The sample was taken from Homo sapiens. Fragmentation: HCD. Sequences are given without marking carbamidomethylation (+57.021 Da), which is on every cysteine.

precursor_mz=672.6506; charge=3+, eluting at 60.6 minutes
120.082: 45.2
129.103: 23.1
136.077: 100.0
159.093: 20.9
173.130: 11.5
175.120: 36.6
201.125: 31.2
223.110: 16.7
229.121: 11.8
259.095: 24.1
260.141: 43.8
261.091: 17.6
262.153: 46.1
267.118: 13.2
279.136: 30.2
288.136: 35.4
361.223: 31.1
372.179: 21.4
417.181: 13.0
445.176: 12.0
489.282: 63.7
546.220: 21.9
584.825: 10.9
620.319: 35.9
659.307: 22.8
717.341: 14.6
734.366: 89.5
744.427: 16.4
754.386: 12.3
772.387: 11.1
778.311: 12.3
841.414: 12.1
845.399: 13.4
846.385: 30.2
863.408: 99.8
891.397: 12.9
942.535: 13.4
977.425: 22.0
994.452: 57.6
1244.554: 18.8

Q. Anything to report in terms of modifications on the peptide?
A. None.

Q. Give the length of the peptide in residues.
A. Residue count: 16.

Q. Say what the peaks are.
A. {"136.077": "immonium Y", "159.093": "immonium W", "173.130": "int(LS-CO)", "175.120": "y(1)", "201.125": "int(LS)", "259.095": "int(EE)", "260.141": "a(2)", "261.091": "int(ME)", "262.153": "y(2)", "288.136": "b(2)", "361.223": "y(3)", "372.179": "int(EEL)", "417.181": "b(3)", "445.176": "int(WEE)", "489.282": "y(4)", "546.220": "b(4)", "620.319": "y(5)", "659.307": "b(5)", "717.341": "y(6)-NH3", "734.366": "y(6)", "754.386": "b(6)-H2O", "772.387": "b(6)", "841.414": "b(7)-H2O", "845.399": "y(7)-H2O", "846.385": "y(7)-NH3", "863.408": "y(7)", "977.425": "y(8)-NH3", "994.452": "y(8)", "1244.554": "y(10)"}

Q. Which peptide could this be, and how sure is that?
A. TWEELLSYMENMQVSR
Probability correct: 0.99

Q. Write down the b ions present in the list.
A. b2, b3, b4, b5 and b6.

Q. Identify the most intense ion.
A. Ion immonium Y is the peak at m/z 136.077: the immonium ion of tyrosine.